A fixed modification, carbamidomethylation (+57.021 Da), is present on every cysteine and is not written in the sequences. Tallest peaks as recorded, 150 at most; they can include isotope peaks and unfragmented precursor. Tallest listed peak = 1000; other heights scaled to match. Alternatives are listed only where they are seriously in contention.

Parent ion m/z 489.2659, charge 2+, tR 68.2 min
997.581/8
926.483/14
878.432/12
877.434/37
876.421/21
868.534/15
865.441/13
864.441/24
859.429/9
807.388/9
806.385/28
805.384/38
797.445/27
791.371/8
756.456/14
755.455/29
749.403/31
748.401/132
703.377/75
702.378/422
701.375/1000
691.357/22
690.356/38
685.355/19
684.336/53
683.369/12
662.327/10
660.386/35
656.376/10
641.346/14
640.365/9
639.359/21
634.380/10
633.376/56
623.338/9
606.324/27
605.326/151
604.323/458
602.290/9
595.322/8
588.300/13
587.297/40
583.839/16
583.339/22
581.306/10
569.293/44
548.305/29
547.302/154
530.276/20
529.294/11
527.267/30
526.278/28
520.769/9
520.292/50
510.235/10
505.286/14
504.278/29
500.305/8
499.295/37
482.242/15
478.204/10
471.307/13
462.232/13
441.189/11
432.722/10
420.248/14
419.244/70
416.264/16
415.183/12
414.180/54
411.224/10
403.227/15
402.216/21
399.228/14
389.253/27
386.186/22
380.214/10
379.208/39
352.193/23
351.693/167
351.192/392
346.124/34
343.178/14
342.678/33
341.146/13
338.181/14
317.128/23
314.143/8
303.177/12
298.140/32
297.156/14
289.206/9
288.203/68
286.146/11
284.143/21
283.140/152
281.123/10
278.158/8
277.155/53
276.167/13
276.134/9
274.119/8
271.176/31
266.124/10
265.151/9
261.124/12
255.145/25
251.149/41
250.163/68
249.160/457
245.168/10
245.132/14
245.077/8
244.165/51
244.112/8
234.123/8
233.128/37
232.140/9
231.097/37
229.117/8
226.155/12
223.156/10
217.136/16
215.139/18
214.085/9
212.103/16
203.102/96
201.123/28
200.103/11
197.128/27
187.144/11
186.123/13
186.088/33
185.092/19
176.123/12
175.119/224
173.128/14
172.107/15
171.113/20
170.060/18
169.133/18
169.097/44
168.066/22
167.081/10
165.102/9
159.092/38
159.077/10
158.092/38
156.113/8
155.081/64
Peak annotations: int PG at 155.081, y1-NH3 at 158.092, y1 at 175.119, y1 13C at 176.123, int GQ at 186.088, int ML-CO at 217.136, int YP-CO at 233.128, int ML at 245.132, a2 at 249.160, a2 13C at 250.163, int YP at 261.124, y2-NH3 at 271.176, b2 at 277.155, b2 13C at 278.158, int PGQ at 283.140, int PGQ 13C at 284.143, y2 at 288.203, y2 13C at 289.206, int GQM at 317.128, y6-NH3(2+) at 342.678, y6-NH3(2+) 13C at 343.178, y6(2+) at 351.192, y6(2+) 13C at 351.693, y6(2+) 13C2 at 352.193, y3-NH3 at 402.216, int PGQM at 414.180, int PGQM 13C at 415.183, y3 at 419.244, y3 13C at 420.248, y7(2+) at 432.722, int PGQML at 527.267, y4-H2O at 529.294, y4-NH3 at 530.276, y4 at 547.302, y4 13C at 548.305, y5-NH3 at 587.297, y5-NH3 13C at 588.300, y5 at 604.323, y5 13C at 605.326, y5 13C2 at 606.324, y6 at 701.375, y6 13C at 702.378, y6 13C2 at 703.377, y7 at 864.441, y7 13C at 865.441
Proposed peptide: IYPGQMLR
Est. probability: 99%
PTMs: none
Formula: C44H72N12O11S
Intensity explained: 68%
From protein: LysM/phospholipid-binding domain protein (SPO3004, Q5LP46)
Protein positions: 131-138
Looks chimeric with: APYPNEHLMLAGR/3 at m/z 490.25, with b2 at 169.097, y2 at 232.140, y3 at 303.177, y4 at 416.264, y6 at 660.386, y7 at 797.445, y8 at 926.483

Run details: The study's record names Alteromonas macleodii and Ruegeria pomeroyi DSS-3. The sample: strain: DSS-3; material: cells; medium: glucose + acetate. The digestion used trypsin. Analysis was carried out on Orbitrap Fusion.